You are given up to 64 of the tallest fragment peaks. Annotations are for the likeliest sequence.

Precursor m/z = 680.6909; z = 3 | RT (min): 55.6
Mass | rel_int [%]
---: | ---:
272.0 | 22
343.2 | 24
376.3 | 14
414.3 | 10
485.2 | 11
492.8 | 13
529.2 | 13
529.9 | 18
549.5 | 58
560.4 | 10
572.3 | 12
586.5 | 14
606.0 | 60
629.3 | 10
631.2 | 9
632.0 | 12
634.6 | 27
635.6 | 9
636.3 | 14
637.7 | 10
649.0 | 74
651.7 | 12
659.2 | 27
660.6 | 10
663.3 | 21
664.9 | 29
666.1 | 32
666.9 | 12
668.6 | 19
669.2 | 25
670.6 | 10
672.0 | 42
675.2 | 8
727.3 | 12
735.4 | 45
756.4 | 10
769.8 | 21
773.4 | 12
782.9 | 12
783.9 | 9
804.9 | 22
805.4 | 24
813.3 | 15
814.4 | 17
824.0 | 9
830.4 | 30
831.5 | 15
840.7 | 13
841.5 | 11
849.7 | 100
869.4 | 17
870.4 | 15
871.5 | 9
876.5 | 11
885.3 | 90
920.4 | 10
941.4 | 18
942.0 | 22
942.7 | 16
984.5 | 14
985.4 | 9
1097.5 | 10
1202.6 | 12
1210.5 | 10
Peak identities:
272.0 → y2
343.2 → y3
414.3 → y4
485.2 → y5
572.3 → y6
659.2 → y7
773.4 → y8
830.4 → y9
529.2 → y11++
629.3 → b4
984.5 → b7
1097.5 → b8
1210.5 → b9
606.0 → b9++
634.6 → b10++
735.4 → b12++
849.7 → b15++
885.3 → b16++
831.5 → y9 isotope
985.4 → b7 isotope
Possible sequences:
  (+229.16)-DGINPEELLGNSSAAAPR (99%)
Calculated monoisotopic mass: 2039.0486 Da
Intensity explained: 41%
Backbone bonds with an ion: 11 of 17
Neutral mass: 2039.051 Da
Cleavage: one end was not made by the enzyme

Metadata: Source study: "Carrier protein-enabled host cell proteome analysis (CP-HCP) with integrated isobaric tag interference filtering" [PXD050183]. The biological source of the sample is Escherichia coli. DH5-alpha E. coli grown in LB, lysed, trypsin-digested, TMT-labelled and multiplexed with varying carrier proteome and BSA; analysed on Orbitrap Fusion by data-dependent MS2 or SPS-MS3 with real-time search. Protein cleavage by trypsin. The instrument was Orbitrap Fusion, and the fragmentation method was CID. The fragment scans are low resolution (about ±0.5 m/z).